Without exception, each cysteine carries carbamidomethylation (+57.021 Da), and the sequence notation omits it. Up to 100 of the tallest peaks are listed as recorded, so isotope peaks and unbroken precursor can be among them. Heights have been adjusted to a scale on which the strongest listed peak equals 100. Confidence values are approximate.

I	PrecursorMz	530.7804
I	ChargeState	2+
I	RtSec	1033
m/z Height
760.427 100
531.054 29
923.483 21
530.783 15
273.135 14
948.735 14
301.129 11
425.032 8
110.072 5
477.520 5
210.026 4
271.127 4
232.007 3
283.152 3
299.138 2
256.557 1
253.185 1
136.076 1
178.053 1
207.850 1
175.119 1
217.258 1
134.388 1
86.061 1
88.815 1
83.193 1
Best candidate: HYATGGVVTR
P(correct): 60%
Measured neutral mass: 1059.546 Da
Fragment matches:
  110.072 imm(H)
  136.076 imm(Y)
  175.119 y1
  273.135 a2
  301.129 b2
  530.783 precursor++
  760.427 y8
  923.483 y9

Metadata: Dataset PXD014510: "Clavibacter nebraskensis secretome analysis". Taxonomy: Clavibacter nebraskensis NCPPB 2581. Peptides were generated by digestion with trypsin. The instrument was Q Exactive.